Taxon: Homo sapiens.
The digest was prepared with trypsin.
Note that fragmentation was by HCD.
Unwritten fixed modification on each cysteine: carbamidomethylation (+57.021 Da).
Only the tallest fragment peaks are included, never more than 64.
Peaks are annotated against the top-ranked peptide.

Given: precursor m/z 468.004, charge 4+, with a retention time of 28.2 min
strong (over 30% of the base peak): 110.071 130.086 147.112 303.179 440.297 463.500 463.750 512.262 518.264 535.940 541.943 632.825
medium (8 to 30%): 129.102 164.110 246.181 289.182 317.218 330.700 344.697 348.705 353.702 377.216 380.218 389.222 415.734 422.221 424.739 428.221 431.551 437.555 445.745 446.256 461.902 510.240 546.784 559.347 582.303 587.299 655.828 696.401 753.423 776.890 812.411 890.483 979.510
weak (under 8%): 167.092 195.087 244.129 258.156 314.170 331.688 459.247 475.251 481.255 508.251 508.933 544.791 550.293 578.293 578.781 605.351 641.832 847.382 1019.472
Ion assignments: 147.112 is y1 +K; 246.181 is y2 +V; 317.218 is y3 +A; 446.256 is y4 +E; 559.347 is y5 +L; 696.401 is y6 +H; 348.705 is y6^2; 753.423 is y7 +G; 377.216 is y7^2; 890.483 is y8 +H; 445.745 is y8^2; 546.784 is y10^2 +AM; 582.303 is y11^2 +A; 632.825 is y12^2 +T; 422.221 is y12^3; 258.156 is b2 +RT; 605.351 is b5 +PLH; 303.179 is b5^2; 353.702 is b6^2 +T; 389.222 is b7^2 +A; 424.739 is b8^2 +A; 979.510 is b9 +M; 587.299 is b11^2 +HG; 655.828 is b12^2 +H; 437.555 is b12^3; 475.251 is b13^3 +L; 776.890 is b14^2 +E; 518.264 is b14^3; 812.411 is b15^2 +A; 541.943 is b15^3; 129.102 is y1-H2O; 130.086 is y1-NH3; 344.697 is b6-H2O^2; 380.218 is b7-H2O^2; 415.734 is b8-H2O^2; 481.255 is b9-H2O^2; 578.293 is b11-H2O^2; 578.781 is b11-NH3^2; 463.500 is parent-H2O^4; 463.750 is parent-NH3^4; 167.092 is internal HG-CO; 195.087 is internal HG; 244.129 is internal TAA; 314.170 is internal LEA; 110.071 is immonium H
Match: RTPLHTAAMHGHLEAVK (prob. 99%)
Modifications: none
Theoretical neutral mass: 1867.9839 Da
Matched intensity: 79%
Cleavages seen: 13 of 16
Source protein: Ankyrin repeat domain-containing protein 16 (ANKRD16, Q6P6B7)
Precursor neutral mass: 1867.987 Da
Order taken from the database: R1-T2, P3-H5